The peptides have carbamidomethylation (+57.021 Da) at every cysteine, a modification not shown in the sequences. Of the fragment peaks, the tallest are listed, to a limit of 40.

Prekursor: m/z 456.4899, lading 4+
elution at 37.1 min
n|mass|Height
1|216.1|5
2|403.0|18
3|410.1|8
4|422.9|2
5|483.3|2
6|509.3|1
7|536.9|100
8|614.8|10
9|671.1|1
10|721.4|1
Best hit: TNPAVIPIECHYPRR (fairly high)
Modified residues: only the fixed ones
Calculated monoisotopic mass: 1821.9308 Da
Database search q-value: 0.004
Protein's organism: Gallus gallus
Observed mass: 1821.930 Da
Fragment assignments: 614.8: y9++; 536.9: y13+++; 216.1: b2; 483.3: b5

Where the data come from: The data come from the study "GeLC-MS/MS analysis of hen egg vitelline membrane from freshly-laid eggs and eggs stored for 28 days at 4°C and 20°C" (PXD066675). Organism of origin: Gallus gallus. Conditions of this sample: strain: Lohmann Tradition laying hens; material: egg vitelline membrane; time: 28 days storage; treatment: storage at 4 °C. Cleavage enzyme: trypsin. The experiment used LTQ Orbitrap Velos as its mass spectrometer. Fragment tolerance: 0.5 m/z.